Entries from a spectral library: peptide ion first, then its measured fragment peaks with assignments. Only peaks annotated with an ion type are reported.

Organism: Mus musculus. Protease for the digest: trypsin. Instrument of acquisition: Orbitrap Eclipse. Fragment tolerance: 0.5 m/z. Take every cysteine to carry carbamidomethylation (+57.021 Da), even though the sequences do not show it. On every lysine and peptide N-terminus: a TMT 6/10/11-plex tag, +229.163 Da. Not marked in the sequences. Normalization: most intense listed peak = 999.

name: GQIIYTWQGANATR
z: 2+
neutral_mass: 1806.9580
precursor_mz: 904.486
mzs: [415.28,528.37,641.50,1167.63,500.36,387.28,287.16,804.62,1280.61,259.12,1004.49,613.41,717.33,887.45,1393.68,444.18,589.32,895.74,416.28,776.53,1281.51,347.18,461.17,700.36,1219.70,330.14,1168.59,398.17,1073.65,877.49,1091.66,1063.66,987.46,529.27,1276.74,1005.41]
intensities: [999,701,661,436,419,397,382,357,279,264,210,166,150,146,140,140,135,112,101,89,71,68,68,64,58,57,56,56,55,55,55,47,46,45,39,39]
assignment: ["b2+","b3+","b4+","y10+","a3+","a2+","b1+","b5+","y11+","a1+ or y2-NH3+","y9+","a4+","y7+","b6-H2O+","y12+","y4-NH3+","y6+","p-H2O++","b2+ 13C","a5+","y11+ 13C","y3+","y4+","y7-NH3+","b8+","y3-NH3+","y10+ 13C","b2-NH3+","b7-H2O+","a6+","b7+","a7+","y9-NH3+","b3+ 13C","b9+","y9+ 13C"]
How sure: 99%

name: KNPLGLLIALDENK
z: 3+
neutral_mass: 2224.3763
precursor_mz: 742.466
mzs: [598.28,485.14,541.29,918.52,456.45,734.43,654.38,619.38,351.38,847.46,919.53,376.27,490.36,1031.61,689.90,735.45,1032.60,848.44,399.94,701.47,1081.70,1194.79,968.61,587.45,1082.71,601.30,1144.71,1195.84,294.46,1145.69,714.51,1315.73,1314.80]
intensities: [999,758,460,258,246,244,185,184,182,181,155,146,133,124,100,95,83,82,81,70,68,61,55,50,50,47,47,42,40,36,29,25,25]
assignment: ["b7++","b5++","b6++","y6+","b4++","y4+","b8++","y3+","b2++","y5+","y6+ 13C","y1+","y2+","y7+","b9++","y4+ 13C","y7+ 13C","y5+ 13C","b3++","b2+","b6+","b7+","b5+","b1+","b6+ 13C","y3-H2O+","y8+","b7+ 13C","b1++","y8+ 13C","y11++","y10+ 13C","y10+"]
How sure: 99%

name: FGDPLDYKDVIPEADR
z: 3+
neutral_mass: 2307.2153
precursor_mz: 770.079
mzs: [549.39,755.63,880.48,550.46,587.39,717.92,874.49,799.48,361.20,804.87,875.45,861.44,636.32,377.28,800.47,914.52,1067.47,349.29,570.29,434.39,700.45,588.46,698.05,966.53,646.35,344.15,571.38]
intensities: [999,494,400,313,302,275,272,249,194,158,154,144,115,110,101,99,91,90,78,68,66,56,56,45,42,41,34]
assignment: ["b3+","b9++","y13++","b3+ 13C","y5+","y10++","b6+","y7+","y3+","b10++","b6+ 13C","b11++","y9++","b1+","y7+ 13C","y8+","b15++","a1+","y5-NH3+","b2+","y6+","y5+ 13C","b8++","y15++","b4+","y3-NH3+","y5-NH3+ 13C"]
How sure: 99%

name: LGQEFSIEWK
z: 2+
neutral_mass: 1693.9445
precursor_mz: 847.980
mzs: [891.70,562.41,657.54,804.56,376.32,1133.60,343.34,315.26,691.38,528.40,1004.58,1352.64,1038.54,629.42,500.31,400.31,776.44,976.60,1134.69,673.40,986.51,1167.72,1105.63,1319.67,692.57,563.29,529.38]
intensities: [999,659,654,586,576,541,500,498,491,329,299,289,269,267,249,233,224,183,130,105,104,101,86,81,78,77,71]
assignment: ["y5+","y2+","b4+","y4+ or b5+","y1+","b8+","b1+","a1+","y3+","b3+","b7+","y9+","y6+","a4+","a3+","b2+","a5+","a7+","b8+ 13C","y3-H2O+","b7-H2O+","y7+","a8+","b9+","y3+ 13C","y2+ 13C","b3+ 13C"]
How sure: 99%